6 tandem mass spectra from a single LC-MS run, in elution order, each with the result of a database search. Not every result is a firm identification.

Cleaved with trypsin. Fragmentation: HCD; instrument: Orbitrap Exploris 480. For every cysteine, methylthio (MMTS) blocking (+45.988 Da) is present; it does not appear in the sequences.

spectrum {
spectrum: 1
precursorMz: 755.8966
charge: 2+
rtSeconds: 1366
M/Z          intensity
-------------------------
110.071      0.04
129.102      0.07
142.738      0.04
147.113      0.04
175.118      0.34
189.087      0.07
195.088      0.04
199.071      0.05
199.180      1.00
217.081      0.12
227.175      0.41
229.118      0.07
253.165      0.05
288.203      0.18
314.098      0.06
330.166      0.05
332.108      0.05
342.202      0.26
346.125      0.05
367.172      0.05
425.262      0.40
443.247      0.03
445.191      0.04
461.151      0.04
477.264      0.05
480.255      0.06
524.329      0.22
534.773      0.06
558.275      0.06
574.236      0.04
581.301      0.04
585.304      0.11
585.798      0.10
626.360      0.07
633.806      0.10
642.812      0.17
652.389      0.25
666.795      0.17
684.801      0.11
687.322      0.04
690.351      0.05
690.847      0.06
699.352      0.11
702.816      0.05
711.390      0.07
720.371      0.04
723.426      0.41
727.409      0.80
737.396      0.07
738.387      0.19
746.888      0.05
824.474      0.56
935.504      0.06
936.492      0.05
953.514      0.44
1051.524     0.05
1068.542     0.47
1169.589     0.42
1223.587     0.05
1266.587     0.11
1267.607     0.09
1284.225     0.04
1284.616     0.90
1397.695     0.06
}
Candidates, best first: unknown

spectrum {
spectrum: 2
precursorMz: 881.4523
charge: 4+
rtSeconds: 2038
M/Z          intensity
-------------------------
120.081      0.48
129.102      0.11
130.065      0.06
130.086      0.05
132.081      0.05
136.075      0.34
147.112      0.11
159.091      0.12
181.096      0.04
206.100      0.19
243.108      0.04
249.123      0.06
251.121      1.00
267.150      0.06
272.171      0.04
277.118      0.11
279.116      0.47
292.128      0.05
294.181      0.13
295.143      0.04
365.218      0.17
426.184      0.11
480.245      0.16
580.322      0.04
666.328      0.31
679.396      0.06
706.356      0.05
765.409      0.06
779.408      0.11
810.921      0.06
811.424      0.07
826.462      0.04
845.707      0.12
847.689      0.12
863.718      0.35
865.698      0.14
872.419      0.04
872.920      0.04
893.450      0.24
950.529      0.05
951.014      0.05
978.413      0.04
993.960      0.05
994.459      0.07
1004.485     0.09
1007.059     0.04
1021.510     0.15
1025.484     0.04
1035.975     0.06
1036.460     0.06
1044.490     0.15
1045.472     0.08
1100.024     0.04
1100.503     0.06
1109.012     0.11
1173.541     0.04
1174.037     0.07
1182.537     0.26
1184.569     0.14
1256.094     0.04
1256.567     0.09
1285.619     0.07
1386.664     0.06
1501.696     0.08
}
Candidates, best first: none found

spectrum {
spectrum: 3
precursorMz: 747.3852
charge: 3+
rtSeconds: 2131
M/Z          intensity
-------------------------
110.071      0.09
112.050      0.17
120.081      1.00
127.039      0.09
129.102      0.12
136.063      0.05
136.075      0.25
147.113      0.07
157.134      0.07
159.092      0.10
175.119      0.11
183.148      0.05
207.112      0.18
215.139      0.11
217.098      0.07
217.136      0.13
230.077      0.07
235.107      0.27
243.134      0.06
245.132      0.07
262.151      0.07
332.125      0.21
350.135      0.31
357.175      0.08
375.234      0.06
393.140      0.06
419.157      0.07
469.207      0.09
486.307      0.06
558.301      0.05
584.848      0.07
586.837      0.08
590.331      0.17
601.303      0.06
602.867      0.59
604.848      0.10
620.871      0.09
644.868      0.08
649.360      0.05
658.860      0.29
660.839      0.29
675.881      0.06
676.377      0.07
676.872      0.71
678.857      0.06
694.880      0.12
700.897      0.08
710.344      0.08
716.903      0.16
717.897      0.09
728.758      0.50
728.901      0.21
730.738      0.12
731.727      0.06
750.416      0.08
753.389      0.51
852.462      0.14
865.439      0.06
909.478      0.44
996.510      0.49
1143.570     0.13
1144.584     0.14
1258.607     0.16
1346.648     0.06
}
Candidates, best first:
1. MIINELLFLNDNVNYATNK picked at isotope +1 (confidence 0.30)
Annotated peaks: immonium F at 120.081 | y(1)-H2O at 129.102 | immonium Y at 136.075 | y(1) at 147.113 | a(2) at 217.136 | b(2) at 245.132 | b(5) at 601.303 | y(6) at 710.344

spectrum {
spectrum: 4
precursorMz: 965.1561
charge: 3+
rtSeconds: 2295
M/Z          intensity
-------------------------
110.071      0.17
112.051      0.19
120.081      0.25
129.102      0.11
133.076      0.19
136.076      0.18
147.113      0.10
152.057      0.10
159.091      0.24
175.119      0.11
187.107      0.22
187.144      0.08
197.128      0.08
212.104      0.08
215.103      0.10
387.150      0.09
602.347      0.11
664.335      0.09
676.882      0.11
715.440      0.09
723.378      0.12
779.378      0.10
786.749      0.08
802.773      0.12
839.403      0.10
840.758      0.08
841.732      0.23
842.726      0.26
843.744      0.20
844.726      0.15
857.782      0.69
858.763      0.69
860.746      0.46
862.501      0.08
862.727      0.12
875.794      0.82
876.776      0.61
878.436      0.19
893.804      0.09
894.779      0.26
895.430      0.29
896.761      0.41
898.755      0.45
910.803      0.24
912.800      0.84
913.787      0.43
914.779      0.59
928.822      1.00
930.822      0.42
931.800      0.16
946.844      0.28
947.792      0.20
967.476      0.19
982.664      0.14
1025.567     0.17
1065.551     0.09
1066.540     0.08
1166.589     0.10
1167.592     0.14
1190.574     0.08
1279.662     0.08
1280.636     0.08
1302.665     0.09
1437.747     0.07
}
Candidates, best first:
1. DVDGIVITHGTDTLEETAYFLNLVEK picked at isotope +1 (confidence 0.80)
Annotated peaks: immonium H at 110.071 | immonium F at 120.081 | y(1)-H2O at 129.102 | immonium Y at 136.076 | y(1) at 147.113 | a(2) at 187.107 | b(2) at 215.103 | b(4) at 387.150 | y(5) at 602.347 | y(6) at 715.440 | b(16)-H2O++ at 839.403 | y(7) at 862.501 | y(8) at 1025.567 | b(14) at 1437.747

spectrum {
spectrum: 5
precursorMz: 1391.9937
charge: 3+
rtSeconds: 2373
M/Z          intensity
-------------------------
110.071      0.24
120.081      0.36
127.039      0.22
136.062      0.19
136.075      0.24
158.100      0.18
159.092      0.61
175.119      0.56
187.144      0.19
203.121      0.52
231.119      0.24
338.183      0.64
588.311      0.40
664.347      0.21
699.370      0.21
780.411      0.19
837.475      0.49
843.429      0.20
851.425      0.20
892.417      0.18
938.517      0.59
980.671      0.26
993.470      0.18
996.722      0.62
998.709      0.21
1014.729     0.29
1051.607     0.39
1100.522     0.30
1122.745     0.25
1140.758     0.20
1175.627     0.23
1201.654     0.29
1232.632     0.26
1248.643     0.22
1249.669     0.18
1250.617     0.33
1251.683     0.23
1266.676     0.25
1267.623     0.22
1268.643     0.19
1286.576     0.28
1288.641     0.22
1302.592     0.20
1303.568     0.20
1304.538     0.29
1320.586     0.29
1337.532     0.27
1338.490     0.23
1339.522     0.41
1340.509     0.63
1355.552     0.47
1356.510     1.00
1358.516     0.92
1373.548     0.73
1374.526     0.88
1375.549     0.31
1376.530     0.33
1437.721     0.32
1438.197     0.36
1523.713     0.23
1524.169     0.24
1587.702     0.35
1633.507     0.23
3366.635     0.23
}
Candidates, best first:
1. ADGSLALASTIGAGNPLTSGDTPLLTCDVWEHAYYIDYR picked at isotope +1 (confidence 0.55)
2. ADGSLALASTIGAGN(+0.98)PLTSGDTPLLTCDVWEHAYYIDYR (confidence 0.05)
Annotated peaks (best match): immonium H at 110.071 | immonium Y at 136.075 | immonium W at 159.092 | y(1) at 175.119 | y(2) at 338.183 | b(8) at 699.370 | y(6) at 892.417 | y(8) at 1100.522

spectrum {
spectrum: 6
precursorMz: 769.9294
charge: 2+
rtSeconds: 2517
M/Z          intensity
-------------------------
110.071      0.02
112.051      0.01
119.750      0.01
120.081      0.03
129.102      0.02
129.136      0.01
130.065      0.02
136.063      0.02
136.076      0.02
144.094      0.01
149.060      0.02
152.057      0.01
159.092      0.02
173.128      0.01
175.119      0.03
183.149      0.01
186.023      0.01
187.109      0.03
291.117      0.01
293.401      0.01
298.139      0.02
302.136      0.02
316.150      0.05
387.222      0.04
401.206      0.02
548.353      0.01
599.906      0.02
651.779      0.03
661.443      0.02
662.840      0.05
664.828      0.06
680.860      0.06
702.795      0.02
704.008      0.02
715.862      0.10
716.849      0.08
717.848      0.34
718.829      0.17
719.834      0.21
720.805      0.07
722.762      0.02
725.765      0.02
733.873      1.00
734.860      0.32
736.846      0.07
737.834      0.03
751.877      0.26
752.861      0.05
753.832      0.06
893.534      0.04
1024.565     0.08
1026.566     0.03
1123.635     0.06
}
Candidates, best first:
1. ISDVVMTMIFLLR picked at isotope +1 (confidence 0.90)
Modifications: none
Chemical formula: C70H120N16O18S2
Annotated peaks: immonium F at 120.081 | a(2) at 173.128 | y(1) at 175.119 | b(3)-H2O at 298.139 | b(3) at 316.150 | y(4) at 548.353 | y(5) at 661.443 | y(7) at 893.534 | y(8) at 1024.565 | y(9) at 1123.635